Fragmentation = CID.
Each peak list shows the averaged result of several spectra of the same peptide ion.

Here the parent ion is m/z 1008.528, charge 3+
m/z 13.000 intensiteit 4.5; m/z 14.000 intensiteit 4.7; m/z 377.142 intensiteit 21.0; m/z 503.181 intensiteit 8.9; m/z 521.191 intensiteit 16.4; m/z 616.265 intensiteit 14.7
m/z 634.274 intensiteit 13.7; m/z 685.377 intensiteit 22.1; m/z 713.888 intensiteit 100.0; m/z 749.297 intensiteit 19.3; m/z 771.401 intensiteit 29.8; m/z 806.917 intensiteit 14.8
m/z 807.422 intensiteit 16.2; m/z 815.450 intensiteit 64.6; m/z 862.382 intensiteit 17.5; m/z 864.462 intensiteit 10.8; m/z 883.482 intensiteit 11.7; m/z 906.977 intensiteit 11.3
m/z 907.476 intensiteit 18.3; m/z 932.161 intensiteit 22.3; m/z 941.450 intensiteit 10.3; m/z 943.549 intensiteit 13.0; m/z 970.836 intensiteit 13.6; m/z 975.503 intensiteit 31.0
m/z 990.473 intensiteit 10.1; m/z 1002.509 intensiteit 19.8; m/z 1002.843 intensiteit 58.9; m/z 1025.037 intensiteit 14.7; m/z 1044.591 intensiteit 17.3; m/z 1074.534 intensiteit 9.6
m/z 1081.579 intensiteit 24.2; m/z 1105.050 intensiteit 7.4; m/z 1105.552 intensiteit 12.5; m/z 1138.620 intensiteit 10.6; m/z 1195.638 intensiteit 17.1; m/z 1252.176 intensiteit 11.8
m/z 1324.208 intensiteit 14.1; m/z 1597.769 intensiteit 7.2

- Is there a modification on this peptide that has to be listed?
  Yes, this peptide has deamidation on N15.

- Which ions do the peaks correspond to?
  815.450	y7
943.549	y8
1044.591	y9
685.377	y12^2
713.888	y13^2
771.401	y14^2
806.917	y15^2
906.977	y17^2
1025.037	y19^2
1081.579	y20^2
1195.638	y22^2
1252.176	y23^2
1324.208	y25^2
932.161	y26^3
377.142	b3
521.191	b5
634.274	b6
749.297	b7
862.382	b8
1074.534	b10
1597.769	b15
990.473	b19^2
1105.050	b21^2
503.181	b5-18
616.265	b6-18
1002.509	precursor-18^3
1002.843	precursor-17^3
807.422	y15^2 iso1
907.476	y17^2 iso1
1105.552	b21^2 iso1

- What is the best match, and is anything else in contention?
  NDFGSIDILVHSLAN(deam)GPEVTKPLLETSR
Assignment confidence: 98%
Not ruled out: none